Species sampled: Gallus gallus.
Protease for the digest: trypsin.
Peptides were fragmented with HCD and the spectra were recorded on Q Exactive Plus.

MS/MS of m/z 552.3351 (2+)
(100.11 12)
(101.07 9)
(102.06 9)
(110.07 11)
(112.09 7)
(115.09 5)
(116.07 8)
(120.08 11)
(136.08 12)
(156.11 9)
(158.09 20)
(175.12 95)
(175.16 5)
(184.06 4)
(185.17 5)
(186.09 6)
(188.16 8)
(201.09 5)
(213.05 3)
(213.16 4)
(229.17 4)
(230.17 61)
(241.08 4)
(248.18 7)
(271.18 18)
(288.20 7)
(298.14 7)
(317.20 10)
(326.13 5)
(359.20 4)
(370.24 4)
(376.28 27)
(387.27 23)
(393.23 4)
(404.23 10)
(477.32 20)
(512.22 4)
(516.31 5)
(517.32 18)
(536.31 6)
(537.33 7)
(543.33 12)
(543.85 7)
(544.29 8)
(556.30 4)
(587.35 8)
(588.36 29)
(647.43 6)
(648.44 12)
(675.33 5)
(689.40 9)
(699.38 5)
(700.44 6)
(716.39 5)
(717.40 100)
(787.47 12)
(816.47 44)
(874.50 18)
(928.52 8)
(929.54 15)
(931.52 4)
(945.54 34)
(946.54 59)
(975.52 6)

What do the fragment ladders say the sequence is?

Charge 2+ and m/z 552.3351 put the neutral mass of the precursor at 1102.656 Da.

Start at 19.018 (water plus a proton) and follow the y series from the C-terminus:
y1 175.12: +156.10 = R
y2 288.20: +113.08 = L/I
y3 387.27: +99.07 = V
y4 516.31: +129.04 = E
y5 587.35: +71.04 = A
y6 700.44: +113.09 = L/I
y7 787.47: +87.03 = S
Beyond the last y ion, up to the whole peptide (MH+): 316.19 = S with the terminal +229.16

Starting from a proton (1.007), the b series reads from the N-terminus:
b1 317.20: +316.19 = S with the terminal +229.16
b2 404.23: +87.03 = S
b3 517.32: +113.09 = L/I
b4 588.36: +71.04 = A
b5 717.40: +129.04 = E
b6 816.47: +99.07 = V
Interval from the last b ion to the full peptide (MH+ less H2O): 269.18 = a gap consistent with L/I + R

Answer: the peptide is [+229.1629]-SSLAEVIR, with calculated mass 1102.655 Da. Note that the steps do not separate L from I.

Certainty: 0.99
Peak identities: 102.06 = imm(E), 112.09 = imm(R-NH3), 158.09 = y1-NH3+, 175.12 = y1+, 185.17 = int VI-CO, 201.09 = int AE, 213.16 = int VI, 230.17 = tag ion, 271.18 = y2-NH3+, 288.20 = y2+, 317.20 = b1+, 370.24 = y3-NH3+, 387.27 = y3+, 404.23 = b2+, 516.31 = y4+, 517.32 = b3+, 543.33 = precursor-H2O++, 587.35 = y5+, 588.36 = b4+, 689.40 = a5+, 700.44 = y6+, 717.40 = b5+, 787.47 = y7+, 816.47 = b6+